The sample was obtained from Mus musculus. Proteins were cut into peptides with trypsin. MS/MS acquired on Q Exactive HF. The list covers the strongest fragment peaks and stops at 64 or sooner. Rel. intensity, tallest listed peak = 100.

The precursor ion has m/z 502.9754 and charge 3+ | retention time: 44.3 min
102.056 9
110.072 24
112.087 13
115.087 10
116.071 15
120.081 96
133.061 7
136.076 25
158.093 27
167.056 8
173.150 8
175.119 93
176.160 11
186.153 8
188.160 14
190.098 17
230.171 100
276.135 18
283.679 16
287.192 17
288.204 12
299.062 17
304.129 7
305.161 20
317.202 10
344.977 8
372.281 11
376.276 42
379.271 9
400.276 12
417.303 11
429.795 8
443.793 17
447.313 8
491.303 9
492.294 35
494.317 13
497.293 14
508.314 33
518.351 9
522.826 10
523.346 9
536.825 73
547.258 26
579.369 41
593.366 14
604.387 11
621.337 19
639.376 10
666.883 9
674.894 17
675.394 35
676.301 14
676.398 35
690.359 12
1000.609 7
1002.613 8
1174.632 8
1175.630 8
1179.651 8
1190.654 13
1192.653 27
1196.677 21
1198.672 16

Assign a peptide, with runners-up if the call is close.
[TMT6plex]-GLK[TMT6plex]EEGLFR 99%

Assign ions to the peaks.
- E immonium, 102.056
- R-17 immonium, 112.087
- F immonium, 120.081
- y1-17, 158.093
- y1, 175.119
- intact tag, 230.171
- b1, 287.192
- y2-17, 305.161
- a2, 372.281
- b3^2, 379.271
- b2, 400.276
- b4^2, 443.793
- y4, 492.294
- precursor-17^3, 497.293
- b5^2, 508.314
- b6^2, 536.825
- b7^2, 593.366
- y5, 621.337

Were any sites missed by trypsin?
Missed after K3; count 1.

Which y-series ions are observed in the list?
y1, y4 and y5.

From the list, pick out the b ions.
b1, b2, b3, b4, b5, b6 and b7.